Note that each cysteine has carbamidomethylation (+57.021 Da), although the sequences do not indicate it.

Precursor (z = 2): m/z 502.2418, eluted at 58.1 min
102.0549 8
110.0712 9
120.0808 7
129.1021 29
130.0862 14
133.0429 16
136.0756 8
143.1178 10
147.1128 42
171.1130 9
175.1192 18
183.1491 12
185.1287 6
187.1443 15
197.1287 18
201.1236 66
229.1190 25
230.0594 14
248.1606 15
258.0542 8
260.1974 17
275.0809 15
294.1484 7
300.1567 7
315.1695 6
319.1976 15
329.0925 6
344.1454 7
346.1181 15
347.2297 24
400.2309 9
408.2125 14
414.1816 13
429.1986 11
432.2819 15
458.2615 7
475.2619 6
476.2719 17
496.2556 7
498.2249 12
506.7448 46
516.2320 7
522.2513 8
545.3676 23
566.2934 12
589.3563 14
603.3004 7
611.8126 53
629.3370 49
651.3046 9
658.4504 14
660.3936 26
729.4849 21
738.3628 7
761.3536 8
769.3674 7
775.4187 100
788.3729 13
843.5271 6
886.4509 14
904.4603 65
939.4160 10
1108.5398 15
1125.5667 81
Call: [-17.0265]-QIQEDIM[+15.9949]K (0.90)
Mods: cyclisation to pyroglutamate on the N-terminus and oxidation on M7; Chemical formula: C42H70N10O16S; Monoisotopic mass: 1002.4692 Da; Precursor mass error: -0.1 ppm; Explained intensity: 13%; Cleavages seen: 4 of 7; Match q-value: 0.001
Fragment annotation: 147.1128 y1, 294.1484 y2, 522.2513 y4, 651.3046 y5, 129.1021 y1-H2O, 130.0862 y1-NH3, 458.2615 y4-CH4SO, 761.3536 y6-H2O, 197.1287 a2, 102.0549 immonium E
Looks chimeric with: CNALILATK (2+, m/z 502.28): 248.1606 y2, 275.0809 b2, 319.1976 y3, 346.1181 b3, 432.2819 y4, 545.3676 y5, 658.4504 y6, 729.4849 y7, 843.5271 y8

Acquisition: Sample details: organism: Cuerna striata; material: spermatostyles (pooled from several males); extract: SDS-PAGE gel slice, in-gel tryptic digest; fraction: gel slice 2. The digest was prepared with trypsin. The mass spectrometer was Orbitrap Fusion Lumos.